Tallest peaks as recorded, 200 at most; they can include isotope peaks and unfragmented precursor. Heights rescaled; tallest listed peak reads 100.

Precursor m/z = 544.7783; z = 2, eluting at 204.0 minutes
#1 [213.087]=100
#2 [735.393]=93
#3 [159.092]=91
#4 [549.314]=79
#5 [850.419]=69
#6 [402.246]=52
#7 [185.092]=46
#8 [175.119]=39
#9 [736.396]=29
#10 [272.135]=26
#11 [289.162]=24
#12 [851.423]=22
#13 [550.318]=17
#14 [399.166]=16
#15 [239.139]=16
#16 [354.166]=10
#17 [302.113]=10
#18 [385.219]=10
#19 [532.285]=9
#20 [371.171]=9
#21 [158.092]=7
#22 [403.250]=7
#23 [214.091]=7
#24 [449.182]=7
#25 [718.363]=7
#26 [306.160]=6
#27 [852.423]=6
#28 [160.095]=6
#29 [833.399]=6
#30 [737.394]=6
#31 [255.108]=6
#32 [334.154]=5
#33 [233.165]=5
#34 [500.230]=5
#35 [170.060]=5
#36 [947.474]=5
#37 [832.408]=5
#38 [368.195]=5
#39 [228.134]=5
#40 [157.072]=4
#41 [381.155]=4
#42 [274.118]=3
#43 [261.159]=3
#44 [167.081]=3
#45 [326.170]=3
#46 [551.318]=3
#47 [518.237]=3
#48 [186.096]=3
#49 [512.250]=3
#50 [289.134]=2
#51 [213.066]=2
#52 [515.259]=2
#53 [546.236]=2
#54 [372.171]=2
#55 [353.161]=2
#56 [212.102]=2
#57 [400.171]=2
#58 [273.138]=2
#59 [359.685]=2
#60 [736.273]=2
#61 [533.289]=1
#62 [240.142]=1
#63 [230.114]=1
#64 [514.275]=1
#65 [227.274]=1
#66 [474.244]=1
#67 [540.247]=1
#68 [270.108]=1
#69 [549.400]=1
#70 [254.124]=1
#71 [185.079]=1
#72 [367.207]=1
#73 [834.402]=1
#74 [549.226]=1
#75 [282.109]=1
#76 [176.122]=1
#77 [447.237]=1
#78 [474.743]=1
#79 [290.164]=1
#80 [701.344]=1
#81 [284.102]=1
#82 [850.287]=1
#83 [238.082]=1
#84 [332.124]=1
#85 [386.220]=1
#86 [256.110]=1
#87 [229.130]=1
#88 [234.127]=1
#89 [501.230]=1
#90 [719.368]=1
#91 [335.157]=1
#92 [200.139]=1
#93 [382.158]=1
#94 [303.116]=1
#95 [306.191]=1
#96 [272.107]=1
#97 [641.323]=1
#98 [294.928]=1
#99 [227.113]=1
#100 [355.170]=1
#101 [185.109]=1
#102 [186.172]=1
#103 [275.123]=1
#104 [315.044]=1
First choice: (+27.99)-IPDWFLNR [strong, 85%] / something else [very weak, 15%]
Modified residues: formylation on the N-terminus; Elemental formula: C52H73N13O13; Theoretical neutral mass: 1087.5451 Da; Precursor error: -2.8 ppm; Matched intensity: 91%; Backbone bonds with an ion: 7 of 7; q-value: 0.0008; Order taken from the database: none
Ions assigned: 175.119 is y1 | 289.162 is y2 | 402.246 is y3 | 549.314 is y4 | 735.393 is y5 | 850.419 is y6 | 947.474 is y7 | 474.244 is y7²⁺ | 239.139 is b2 | 354.166 is b3 | 540.247 is b4 | 158.092 is y1-NH3 | 272.135 is y2-NH3 | 385.219 is y3-NH3 | 532.285 is y4-NH3 | 718.363 is y5-NH3 | 359.685 is y5-NH3²⁺ | 832.408 is y6-H2O | 833.399 is y6-NH3 | 326.170 is a3 | 512.250 is a4 | 185.092 is internal PD-CO | 200.139 is internal LN-CO | 213.087 is internal PD | 228.134 is internal LN | 233.165 is internal FL-CO | 261.159 is internal FL | 274.118 is internal DW-CO | 302.113 is internal DW | 306.160 is internal WF-CO | 334.154 is internal WF | 399.166 is internal PDW | 447.237 is internal WFL | 449.182 is internal DWF | 546.236 is internal PDWF | 159.092 is imm(W) | 160.095 is imm(W) iso1 | 176.122 is y1 iso1 | 186.096 is internal PD-CO iso1 | 214.091 is internal PD iso1 | 240.142 is b2 iso1 | 273.138 is y2-NH3 iso1 | 275.123 is internal DW-CO iso1 | 290.164 is y2 iso1 | 303.116 is internal DW iso1 | 335.157 is internal WF iso1 | 355.170 is b3 iso1 | 386.220 is y3-NH3 iso1 | 400.171 is internal PDW iso1 | 403.250 is y3 iso1 | 474.743 is y7²⁺ iso1 | 533.289 is y4-NH3 iso1 | 550.318 is y4 iso1 | 551.318 is y4 iso2 | 719.368 is y5-NH3 iso1 | 736.396 is y5 iso1 | 737.394 is y5 iso2 | 834.402 is y6-NH3 iso1 | 851.423 is y6 iso1 | 852.423 is y6 iso2

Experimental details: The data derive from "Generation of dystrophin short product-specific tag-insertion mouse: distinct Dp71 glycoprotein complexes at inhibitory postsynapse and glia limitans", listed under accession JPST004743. Sample: Mus musculus. Enzyme: trypsin. The mass spectrometer used was Q Exactive, with HCD as the fragmentation method.